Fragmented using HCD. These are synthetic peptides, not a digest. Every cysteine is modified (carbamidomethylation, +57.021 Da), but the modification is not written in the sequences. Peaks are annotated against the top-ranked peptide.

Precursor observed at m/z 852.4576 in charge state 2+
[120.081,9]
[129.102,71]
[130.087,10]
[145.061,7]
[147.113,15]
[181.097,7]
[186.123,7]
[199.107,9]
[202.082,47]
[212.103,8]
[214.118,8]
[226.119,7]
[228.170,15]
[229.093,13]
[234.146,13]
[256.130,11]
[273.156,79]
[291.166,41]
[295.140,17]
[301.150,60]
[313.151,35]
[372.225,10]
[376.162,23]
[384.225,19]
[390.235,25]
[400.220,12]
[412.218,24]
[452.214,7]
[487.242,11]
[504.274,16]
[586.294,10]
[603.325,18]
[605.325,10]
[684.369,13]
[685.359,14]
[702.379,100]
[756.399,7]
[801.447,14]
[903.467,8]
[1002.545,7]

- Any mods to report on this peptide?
  No modifications to list.

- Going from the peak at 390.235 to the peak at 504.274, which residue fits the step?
  The step is 114.039; asparagine (N) has residue mass 114.043 and matches it.

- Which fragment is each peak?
  imm. F = 120.08, y1-18 = 129.10, y1-17 = 130.09, b2 = 145.06, y1 = 147.11, internal PT-18 = 181.10, internal NV-28 = 186.12, internal PT = 199.11, b3 = 202.08, internal NV = 214.12, internal VK = 228.17, internal NN = 229.09, y2 = 234.15, y3-18 = 273.16, y3 = 291.17, internal PTN-18 = 295.14, b4 = 301.15, internal PTN = 313.15, y4-18 = 372.23, internal NNF = 376.16, y4 = 390.24, b5 = 400.22, internal VPTN = 412.22, y5 = 504.27, y6 = 605.33, y7-18 = 684.37, y7 = 702.38, b8 = 756.40, y8 = 801.45, b9 = 903.47, b10 = 1002.55

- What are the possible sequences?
  1) SGGVVKNNFVPTNVGSK | 99%